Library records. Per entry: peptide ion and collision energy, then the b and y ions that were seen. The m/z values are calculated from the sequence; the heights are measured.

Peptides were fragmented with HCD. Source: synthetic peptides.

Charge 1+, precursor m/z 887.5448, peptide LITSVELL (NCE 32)
(227.175 1000) [b2+]
(643.366 510) [b6+]
(328.223 450) [b3+]
(245.186 260) [y2+]
(415.255 260) [b4+]
(514.324 240) [b5+]
(132.102 120) [y1+]
(756.450 70) [b7+]
(374.229 40) [y3+]
(473.297 40) [y4+]

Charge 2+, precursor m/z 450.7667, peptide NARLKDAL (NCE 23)
(385.219 1000) [b7++]
(203.139 231) [y2+]
(349.701 231) [b6++]
(583.367 231) [b5+]
(698.394 154) [b6+]
(132.102 77) [y1+]

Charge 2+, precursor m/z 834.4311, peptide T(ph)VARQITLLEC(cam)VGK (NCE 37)
(204.134 1000) [y2+]
(463.233 390) [y4+]
(303.203 360) [y3+]
(743.924 260) [y13++]
(592.276 240) [y5+]
(147.113 230) [y1+]
(705.360 130) [y6+]
(919.492 90) [y8+]
(818.444 70) [y7+]
(694.390 40) [y12++]
(1160.634 40) [y10+]